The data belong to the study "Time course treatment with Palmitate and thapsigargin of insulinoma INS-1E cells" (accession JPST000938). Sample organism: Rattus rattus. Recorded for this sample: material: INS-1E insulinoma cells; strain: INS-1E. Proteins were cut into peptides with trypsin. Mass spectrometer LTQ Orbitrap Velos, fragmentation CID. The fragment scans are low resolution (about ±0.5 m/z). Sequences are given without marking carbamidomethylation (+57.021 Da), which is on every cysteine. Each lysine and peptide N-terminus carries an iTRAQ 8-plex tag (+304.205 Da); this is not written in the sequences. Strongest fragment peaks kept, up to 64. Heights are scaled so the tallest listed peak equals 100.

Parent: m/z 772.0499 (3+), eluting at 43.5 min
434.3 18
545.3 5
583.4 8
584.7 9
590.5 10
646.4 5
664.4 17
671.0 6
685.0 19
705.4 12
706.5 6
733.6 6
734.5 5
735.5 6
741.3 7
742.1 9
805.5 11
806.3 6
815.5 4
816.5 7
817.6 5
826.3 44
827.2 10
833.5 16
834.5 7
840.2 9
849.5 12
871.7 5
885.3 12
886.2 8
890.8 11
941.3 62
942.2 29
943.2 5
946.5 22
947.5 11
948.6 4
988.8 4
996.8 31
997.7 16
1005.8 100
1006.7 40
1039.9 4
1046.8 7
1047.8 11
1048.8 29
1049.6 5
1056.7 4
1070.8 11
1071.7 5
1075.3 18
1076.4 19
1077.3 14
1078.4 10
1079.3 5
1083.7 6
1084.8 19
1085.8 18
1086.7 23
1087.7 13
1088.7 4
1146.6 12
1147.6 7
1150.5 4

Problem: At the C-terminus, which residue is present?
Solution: Arginine, symbol R.

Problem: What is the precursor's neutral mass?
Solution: 2313.128 Da = 3 × (m/z − 1.00728).

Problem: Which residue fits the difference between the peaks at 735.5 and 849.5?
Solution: With a residue mass of 114.0, asparagine (N) matches the gap of 114.0.

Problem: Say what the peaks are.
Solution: 1005.8 -> b_14^2+, 941.3 -> y_15^2+, 826.3 -> y_13^2+, 946.5 -> y_7, 685.0 -> b_9^2+, 434.3 -> b_1, 664.4 -> b_3, 833.5 -> y_6, 1146.6 -> y_9, 849.5 -> b_5, 705.4 -> y_5, 947.5 -> y_7 isotope, 1070.8 -> b_15^2+, 890.8 -> y_14^2+, 805.5 -> b_11^2+, 1147.6 -> y_9 isotope, 834.5 -> y_6 isotope, 706.5 -> y_5 isotope, 735.5 -> b_4, 733.6 -> y_11^2+, 646.4 -> b_3-H2O, 545.3 -> y_4, 815.5 -> y_6-H2O

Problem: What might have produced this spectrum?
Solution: ETEANYRAEIQCLQER
ID confidence: firm, 99%

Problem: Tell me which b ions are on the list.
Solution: b1, b3, b4, b5, b9, b11, b14 and b15.